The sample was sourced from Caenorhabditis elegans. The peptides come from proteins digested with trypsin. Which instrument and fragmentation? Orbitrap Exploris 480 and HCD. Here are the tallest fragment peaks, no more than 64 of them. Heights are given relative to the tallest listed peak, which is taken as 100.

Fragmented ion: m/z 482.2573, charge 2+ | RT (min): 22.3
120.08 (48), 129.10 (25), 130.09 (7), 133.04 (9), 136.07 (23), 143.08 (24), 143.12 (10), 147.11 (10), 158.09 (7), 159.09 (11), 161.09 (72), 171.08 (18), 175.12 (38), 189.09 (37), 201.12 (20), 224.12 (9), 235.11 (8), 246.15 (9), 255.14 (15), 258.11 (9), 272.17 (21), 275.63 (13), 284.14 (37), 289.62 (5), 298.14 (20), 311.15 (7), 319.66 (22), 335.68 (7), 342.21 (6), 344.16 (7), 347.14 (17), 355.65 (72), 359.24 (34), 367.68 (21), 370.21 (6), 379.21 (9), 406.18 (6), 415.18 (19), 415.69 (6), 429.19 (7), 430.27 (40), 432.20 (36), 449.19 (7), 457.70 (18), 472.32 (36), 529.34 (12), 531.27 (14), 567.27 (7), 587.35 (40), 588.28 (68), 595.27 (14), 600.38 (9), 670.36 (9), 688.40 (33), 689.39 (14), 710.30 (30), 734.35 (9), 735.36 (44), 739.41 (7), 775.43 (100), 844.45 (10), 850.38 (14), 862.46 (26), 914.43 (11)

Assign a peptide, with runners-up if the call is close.
TSSTDILAR [99%]

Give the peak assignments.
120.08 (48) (unknown), 129.10 (25) (unknown), 130.09 (7) (unknown), 133.04 (9) (unknown), 136.07 (23) (unknown), 143.08 (24) (unknown), 143.12 (10) (unknown), 147.11 (10) (unknown), 158.09 (7) (y1-NH3+), 159.09 (11) (unknown), 161.09 (72) (a2+), 171.08 (18) (b2-H2O+), 175.12 (38) (y1+), 189.09 (37) (b2+), 201.12 (20) (unknown), 224.12 (9) (unknown), 235.11 (8) (unknown), 246.15 (9) (y2+), 255.14 (15) (unknown), 258.11 (9) (b3-H2O+), 272.17 (21) (unknown), 275.63 (13) (unknown), 284.14 (37) (unknown), 289.62 (5) (unknown), 298.14 (20) (unknown), 311.15 (7) (unknown), 319.66 (22) (unknown), 335.68 (7) (unknown), 342.21 (6) (y3-NH3+), 344.16 (7) (unknown), 347.14 (17) (unknown), 355.65 (72) (unknown), 359.24 (34) (y3+), 367.68 (21) (unknown), 370.21 (6) (unknown), 379.21 (9) (y7-H2O++), 406.18 (6) (unknown), 415.18 (19) (unknown), 415.69 (6) (unknown), 429.19 (7) (unknown), 430.27 (40) (unknown), 432.20 (36) (unknown), 449.19 (7) (unknown), 457.70 (18) (unknown), 472.32 (36) (y4+), 529.34 (12) (unknown), 531.27 (14) (unknown), 567.27 (7) (unknown), 587.35 (40) (y5+), 588.28 (68) (unknown), 595.27 (14) (unknown), 600.38 (9) (unknown), 670.36 (9) (unknown), 688.40 (33) (y6+), 689.39 (14) (unknown), 710.30 (30) (unknown), 734.35 (9) (unknown), 735.36 (44) (unknown), 739.41 (7) (unknown), 775.43 (100) (y7+), 844.45 (10) (y8-H2O+), 850.38 (14) (unknown), 862.46 (26) (y8+), 914.43 (11) (unknown)

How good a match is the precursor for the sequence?
By calculation the m/z is 482.2589, which means an error of -3.3 ppm.

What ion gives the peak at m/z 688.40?
mz=688.40; ion=y6+; description=the last 6 residues (TDILAR), charge 1+

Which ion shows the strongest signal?
The peak at m/z 775.43 comes from y7+, that is, the last 7 residues (STDILAR), charge 1+.